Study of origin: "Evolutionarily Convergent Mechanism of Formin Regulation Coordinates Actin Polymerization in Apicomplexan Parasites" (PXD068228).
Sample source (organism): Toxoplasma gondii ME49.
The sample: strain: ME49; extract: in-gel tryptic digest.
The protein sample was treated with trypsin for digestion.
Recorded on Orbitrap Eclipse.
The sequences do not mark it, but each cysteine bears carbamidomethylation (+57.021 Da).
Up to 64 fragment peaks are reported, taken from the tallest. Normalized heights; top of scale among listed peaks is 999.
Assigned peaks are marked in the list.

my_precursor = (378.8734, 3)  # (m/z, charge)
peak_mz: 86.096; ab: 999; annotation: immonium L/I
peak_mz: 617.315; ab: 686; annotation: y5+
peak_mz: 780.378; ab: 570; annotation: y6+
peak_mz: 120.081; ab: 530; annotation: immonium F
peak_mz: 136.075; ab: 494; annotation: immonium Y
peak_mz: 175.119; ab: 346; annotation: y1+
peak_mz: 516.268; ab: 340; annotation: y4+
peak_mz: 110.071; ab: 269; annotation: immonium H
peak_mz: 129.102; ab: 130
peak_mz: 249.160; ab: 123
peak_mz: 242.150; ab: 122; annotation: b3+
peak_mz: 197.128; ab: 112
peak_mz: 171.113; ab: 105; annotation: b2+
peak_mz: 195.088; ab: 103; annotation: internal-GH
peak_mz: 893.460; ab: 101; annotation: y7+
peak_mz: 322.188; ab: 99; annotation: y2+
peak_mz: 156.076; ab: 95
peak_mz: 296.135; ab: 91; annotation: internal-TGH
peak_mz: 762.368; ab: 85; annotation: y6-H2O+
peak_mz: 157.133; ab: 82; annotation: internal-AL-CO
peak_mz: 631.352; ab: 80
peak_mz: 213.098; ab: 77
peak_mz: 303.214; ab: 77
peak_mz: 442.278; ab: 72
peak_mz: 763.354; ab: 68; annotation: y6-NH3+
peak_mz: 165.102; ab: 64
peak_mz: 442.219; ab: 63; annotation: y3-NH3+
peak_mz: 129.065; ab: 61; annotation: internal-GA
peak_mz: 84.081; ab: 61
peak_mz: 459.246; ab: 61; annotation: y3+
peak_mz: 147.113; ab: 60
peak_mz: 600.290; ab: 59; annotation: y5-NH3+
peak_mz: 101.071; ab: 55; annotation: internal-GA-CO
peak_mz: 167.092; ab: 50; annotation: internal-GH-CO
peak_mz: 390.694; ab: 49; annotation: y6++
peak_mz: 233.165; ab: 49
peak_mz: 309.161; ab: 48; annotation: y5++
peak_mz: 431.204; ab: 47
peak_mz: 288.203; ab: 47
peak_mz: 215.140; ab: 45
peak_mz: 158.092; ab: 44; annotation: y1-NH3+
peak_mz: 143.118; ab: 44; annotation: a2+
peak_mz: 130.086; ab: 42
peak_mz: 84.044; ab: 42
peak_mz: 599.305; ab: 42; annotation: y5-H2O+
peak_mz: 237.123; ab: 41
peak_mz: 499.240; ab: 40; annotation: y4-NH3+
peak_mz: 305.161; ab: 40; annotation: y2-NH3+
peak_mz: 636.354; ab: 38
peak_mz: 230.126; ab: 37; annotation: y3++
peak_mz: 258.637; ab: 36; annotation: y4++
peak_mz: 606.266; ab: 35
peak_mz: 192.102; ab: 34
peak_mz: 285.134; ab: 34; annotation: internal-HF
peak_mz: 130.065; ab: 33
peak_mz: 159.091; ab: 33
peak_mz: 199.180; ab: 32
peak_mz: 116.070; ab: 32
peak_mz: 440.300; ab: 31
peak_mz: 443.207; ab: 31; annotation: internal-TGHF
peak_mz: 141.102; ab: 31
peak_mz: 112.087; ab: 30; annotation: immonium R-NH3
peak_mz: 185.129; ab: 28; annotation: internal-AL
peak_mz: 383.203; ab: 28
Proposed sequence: IGALYTGHFR [high]
PTMs: none
Formula: C53H79N15O13
Calculated mass: 1133.5982 Da
Error: +0.2 ppm
Explained intensity: 79%
Cleavages seen: 8 of 9
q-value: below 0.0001
From protein: DNA-directed RNA polymerase subunit (POLR1A, S8F472)
Location: 1599-1608
Organism: Toxoplasma gondii